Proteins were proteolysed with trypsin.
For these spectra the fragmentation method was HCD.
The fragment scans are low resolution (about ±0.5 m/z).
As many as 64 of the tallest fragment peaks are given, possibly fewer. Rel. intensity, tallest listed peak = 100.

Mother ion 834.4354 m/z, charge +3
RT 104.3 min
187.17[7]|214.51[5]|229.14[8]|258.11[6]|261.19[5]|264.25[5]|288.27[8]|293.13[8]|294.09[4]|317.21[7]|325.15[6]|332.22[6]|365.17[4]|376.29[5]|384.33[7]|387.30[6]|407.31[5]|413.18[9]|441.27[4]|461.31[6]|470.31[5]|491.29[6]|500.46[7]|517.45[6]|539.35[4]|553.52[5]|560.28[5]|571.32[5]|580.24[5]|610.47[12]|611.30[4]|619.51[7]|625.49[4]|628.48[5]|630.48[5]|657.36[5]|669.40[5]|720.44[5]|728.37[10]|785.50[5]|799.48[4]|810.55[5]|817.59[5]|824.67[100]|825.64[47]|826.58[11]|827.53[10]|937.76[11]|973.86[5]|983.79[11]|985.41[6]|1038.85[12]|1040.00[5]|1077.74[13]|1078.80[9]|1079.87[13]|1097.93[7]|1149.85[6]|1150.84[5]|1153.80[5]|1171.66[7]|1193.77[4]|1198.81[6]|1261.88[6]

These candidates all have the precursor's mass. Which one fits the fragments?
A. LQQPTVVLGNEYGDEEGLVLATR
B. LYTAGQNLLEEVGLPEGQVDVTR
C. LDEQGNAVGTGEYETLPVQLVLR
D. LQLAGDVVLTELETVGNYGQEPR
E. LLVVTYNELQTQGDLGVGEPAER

LDEQGNAVGTGEYETLPVQLVLR, option C.

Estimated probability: 0.99
Identified fragments:
229.14 b2
288.27 y2
387.30 y3
413.18 y7 2+
500.46 y4
610.47 y5-H2O
611.30 y5-H2O isotope
628.48 y5
657.36 b6
728.37 b7
799.48 a8
810.55 b8-NH3
824.67 y7
825.64 y7 isotope
937.76 y8
1038.85 y9
1040.00 y9 isotope
1149.85 y10-H2O
1171.66 b12